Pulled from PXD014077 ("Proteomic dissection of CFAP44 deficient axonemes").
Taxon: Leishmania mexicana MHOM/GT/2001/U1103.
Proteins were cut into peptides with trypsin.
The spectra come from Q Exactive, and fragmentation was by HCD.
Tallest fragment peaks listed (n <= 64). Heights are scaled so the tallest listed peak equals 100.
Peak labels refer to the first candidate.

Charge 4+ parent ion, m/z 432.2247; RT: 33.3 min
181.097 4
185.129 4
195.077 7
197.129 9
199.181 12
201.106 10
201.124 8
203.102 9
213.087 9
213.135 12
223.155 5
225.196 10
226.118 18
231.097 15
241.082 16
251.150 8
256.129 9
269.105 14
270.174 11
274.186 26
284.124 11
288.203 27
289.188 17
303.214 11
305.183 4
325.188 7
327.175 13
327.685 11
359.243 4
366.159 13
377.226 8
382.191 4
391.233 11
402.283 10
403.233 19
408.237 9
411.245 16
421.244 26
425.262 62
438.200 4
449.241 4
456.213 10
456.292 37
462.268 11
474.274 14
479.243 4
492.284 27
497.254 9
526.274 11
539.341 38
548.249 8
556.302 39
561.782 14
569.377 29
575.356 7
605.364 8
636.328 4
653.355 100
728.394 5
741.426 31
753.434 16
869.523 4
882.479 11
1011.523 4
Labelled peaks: 226.118 b3-H2O | 270.174 y4++ | 303.214 y2 | 327.685 y5++ | 377.226 y6++ | 402.283 y3 | 456.213 b5-H2O | 497.254 y8-H2O++ | 539.341 y4 | 561.782 y9-NH3++ | 753.434 y6 | 882.479 y7 | 1011.523 y8
ID: ATATELQEEVDHVRK (confidence 0.99)
Modifications: none; Theoretical neutral mass: 1724.8693 Da; Explained intensity: 18%; From protein: Uncharacterized protein (LMXM_36_5340, E9ATW8); Protein positions: 239-253; Organism: Leishmania mexicana; Order taken from the database: A1-Q7, R14-K15
Apparently also in the isolation window: ILSNKGDIPIAR/3 at m/z 432.93, with 456.292 y4 | 569.377 y5 | 728.394 b7 | 741.426 y7 | 869.523 y8